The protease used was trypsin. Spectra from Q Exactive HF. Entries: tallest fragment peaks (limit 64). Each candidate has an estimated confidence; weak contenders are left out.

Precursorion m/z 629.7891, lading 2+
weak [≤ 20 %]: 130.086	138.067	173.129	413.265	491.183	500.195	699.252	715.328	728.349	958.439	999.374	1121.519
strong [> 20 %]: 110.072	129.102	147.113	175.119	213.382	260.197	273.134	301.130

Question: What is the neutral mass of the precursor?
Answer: By the relation M = (m/z − 1.00728) × 2, M is 1257.564 Da.

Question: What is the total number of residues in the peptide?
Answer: Length: 10 residues.

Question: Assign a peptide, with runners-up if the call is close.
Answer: HYTEHTDDIK
Assignment confidence: very strong, 99%

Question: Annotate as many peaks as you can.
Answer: y1 = 147.113, y2 = 260.197, y6 = 728.349, y8 = 958.439, y9 = 1121.519, b2 = 301.130, b8 = 999.374, b8++ = 500.195, y1-H2O = 129.102, y1-NH3 = 130.086, b8-H2O++ = 491.183, a2 = 273.134, immonium H = 110.072

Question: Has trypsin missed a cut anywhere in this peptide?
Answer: The peptide contains none.

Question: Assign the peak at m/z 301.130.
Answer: The ion observed at m/z 301.130 is b2. It represents the first 2 residues (HY), charge 1+.